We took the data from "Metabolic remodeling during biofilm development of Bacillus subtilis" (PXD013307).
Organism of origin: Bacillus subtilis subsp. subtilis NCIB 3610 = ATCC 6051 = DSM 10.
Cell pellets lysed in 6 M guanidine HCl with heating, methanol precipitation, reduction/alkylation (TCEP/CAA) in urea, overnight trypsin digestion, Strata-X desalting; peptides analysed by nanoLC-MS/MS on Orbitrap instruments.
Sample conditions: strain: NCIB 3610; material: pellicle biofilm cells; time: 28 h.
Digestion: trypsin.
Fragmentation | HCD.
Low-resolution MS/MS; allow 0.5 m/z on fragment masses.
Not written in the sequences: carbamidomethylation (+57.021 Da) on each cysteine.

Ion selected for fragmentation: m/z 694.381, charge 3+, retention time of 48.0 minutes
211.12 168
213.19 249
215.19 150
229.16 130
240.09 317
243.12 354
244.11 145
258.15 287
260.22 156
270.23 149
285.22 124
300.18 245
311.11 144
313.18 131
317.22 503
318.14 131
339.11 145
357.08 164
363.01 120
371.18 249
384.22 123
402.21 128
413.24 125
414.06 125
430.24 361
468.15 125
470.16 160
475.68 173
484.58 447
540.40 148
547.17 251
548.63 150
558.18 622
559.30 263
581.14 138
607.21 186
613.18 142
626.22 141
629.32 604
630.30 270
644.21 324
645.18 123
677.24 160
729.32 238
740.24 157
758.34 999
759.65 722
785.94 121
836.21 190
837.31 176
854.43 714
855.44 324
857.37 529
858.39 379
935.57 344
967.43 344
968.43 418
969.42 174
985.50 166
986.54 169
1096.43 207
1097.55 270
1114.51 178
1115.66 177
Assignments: 260.22 y2 +LK; 317.22 y3 +G; 430.24 y4 +I; 629.32 y7 +AGA; 758.34 y8 +E; 857.37 y9 +V; 985.50 y10 +Q; 1114.51 y11 +E; 243.12 b3 +GNA; 644.21 b7; 371.18 b8++ +P; 854.43 b9 +L; 967.43 b10 +I; 484.58 b10++; 1096.43 b11 +E; 968.43 b20++; 413.24 y4-NH3; 1097.55 y11-NH3; 626.22 b7-H2O; 548.63 b11++ or y11-H2O++; 558.18 y6 or y11++; 630.30 y7 iso1; 645.18 b7 iso1; 855.44 b9 iso1
Putative peptide: GNASDKAPLIEQVEAGAIGLK
Assignment confidence: 0.99
Not ruled out: n/a
Modifications: none
Explained intensity: 52%
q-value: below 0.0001
Species: Bacillus subtilis
Neutral mass: 2080.121 Da